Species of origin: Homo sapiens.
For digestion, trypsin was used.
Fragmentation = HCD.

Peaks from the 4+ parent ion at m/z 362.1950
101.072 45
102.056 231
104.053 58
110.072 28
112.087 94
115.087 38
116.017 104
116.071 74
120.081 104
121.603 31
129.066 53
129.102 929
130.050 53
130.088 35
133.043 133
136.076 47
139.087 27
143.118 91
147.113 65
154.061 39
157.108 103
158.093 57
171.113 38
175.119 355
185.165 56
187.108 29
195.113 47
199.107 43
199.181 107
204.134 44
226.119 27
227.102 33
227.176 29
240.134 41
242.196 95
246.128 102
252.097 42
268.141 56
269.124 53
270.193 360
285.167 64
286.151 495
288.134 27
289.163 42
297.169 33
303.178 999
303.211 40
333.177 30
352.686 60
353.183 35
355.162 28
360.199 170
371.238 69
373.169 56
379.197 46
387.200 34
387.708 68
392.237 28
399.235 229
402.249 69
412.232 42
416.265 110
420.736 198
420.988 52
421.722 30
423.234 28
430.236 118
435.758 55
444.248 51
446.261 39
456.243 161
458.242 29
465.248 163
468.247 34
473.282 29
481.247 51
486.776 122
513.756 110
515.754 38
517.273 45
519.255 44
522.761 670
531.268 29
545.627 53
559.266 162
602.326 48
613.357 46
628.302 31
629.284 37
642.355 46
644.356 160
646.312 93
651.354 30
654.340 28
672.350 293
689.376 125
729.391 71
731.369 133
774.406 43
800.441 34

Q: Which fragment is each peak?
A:
y1+ +R: 175.119
y2+ +Q: 303.178
y3+ +V: 402.249
y4+ +D: 517.273
y5+ +E: 646.312
y6+ +K: 774.406
y6++: 387.708
y7++ +L: 444.248
b2+ +RL: 270.193
b3+ +E: 399.235
b4+ +C(+57.02): 559.266
b5+ +L: 672.350
b6+ +K: 800.441
b7++ +E: 465.248
b8++ +D: 522.761
y1-H2O+: 157.108
y1-NH3+: 158.093
y2-H2O+: 285.167
y2-NH3+: 286.151
y5-H2O+: 628.302
y5-NH3+: 629.284
y6-NH3++: 379.197
y8-NH3++: 515.754
b5-H2O+: 654.340
b7-H2O++: 456.243
b8-H2O++: 513.756
a2+: 242.196
a3+: 371.238
a4+: 531.268
a5+: 644.356
int KED-H2O: 355.162
int KED: 373.169
immonium Q: 101.072
immonium E: 102.056
immonium R-NH3: 112.087
immonium C(cam): 133.043

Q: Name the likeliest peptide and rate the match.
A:
- RLEC(+57.02)LKEDVQR, probability 0.99

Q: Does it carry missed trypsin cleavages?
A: 2, on the C-terminal side of R1 and K6.

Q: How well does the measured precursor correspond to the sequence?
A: Error +3.6 ppm vs. calculated m/z 362.1937.

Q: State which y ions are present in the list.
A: y1, y2, y3, y4, y5, y6 and y7.

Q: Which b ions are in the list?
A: b2, b3, b4, b5, b6, b7 and b8.